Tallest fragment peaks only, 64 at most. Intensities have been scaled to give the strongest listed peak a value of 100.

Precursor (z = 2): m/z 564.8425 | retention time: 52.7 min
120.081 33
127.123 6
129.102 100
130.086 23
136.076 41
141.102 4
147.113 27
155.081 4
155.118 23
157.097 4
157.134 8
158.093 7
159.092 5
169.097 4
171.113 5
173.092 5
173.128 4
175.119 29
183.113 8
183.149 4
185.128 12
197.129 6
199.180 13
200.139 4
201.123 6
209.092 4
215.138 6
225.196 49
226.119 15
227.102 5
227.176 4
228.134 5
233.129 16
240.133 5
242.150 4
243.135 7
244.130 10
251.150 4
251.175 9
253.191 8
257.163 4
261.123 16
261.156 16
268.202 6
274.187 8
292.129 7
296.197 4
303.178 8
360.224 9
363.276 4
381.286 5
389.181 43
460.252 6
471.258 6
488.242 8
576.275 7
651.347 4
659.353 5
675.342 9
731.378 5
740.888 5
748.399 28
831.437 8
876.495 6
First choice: [Delta:H(2)C(2)]-LLKPYQVNK
Conf.: 85%
PTMs: an acetaldehyde adduct on the N-terminus
Calculated monoisotopic mass: 1127.6703 Da
Precursor error: +0.1 ppm
Bond coverage: 6 of 8
From protein: Ornithine carbamoyltransferase, catabolic (arcB, Q73P70)
Taxon: Treponema denticola
Observed mass: 1127.670 Da
Fragment assignments:
120.081 33 ?
127.123 6 ?
129.102 100 y(1)-H2O
130.086 23 y(1)-NH3
136.076 41 immonium Y
141.102 4 ?
147.113 27 y(1)
155.081 4 ?
155.118 23 ?
157.097 4 ?
157.134 8 ?
158.093 7 ?
159.092 5 ?
169.097 4 ?
171.113 5 ?
173.092 5 ?
173.128 4 ?
175.119 29 ?
183.113 8 ?
183.149 4 ?
185.128 12 ?
197.129 6 ?
199.180 13 ?
200.139 4 ?
201.123 6 ?
209.092 4 ?
215.138 6 ?
225.196 49 a(2)
226.119 15 ?
227.102 5 ?
227.176 4 ?
228.134 5 ?
233.129 16 ?
240.133 5 ?
242.150 4 ?
243.135 7 ?
244.130 10 y(2)-NH3
251.150 4 ?
251.175 9 ?
253.191 8 b(2)
257.163 4 ?
261.123 16 ?
261.156 16 y(2)
268.202 6 ?
274.187 8 ?
292.129 7 ?
296.197 4 ?
303.178 8 ?
360.224 9 y(3)
363.276 4 b(3)-H2O
381.286 5 b(3)
389.181 43 PYQ internal
460.252 6 ?
471.258 6 y(4)-NH3
488.242 8 ?
576.275 7 ?
651.347 4 y(5)
659.353 5 ?
675.342 9 ?
731.378 5 y(6)-NH3
740.888 5 ?
748.399 28 y(6)
831.437 8 ?
876.495 6 y(7)

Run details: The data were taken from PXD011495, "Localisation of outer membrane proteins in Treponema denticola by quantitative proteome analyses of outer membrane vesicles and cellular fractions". The sample was prepared from Treponema denticola ATCC 35405. Digestion enzyme: trypsin. Measured on Q Exactive.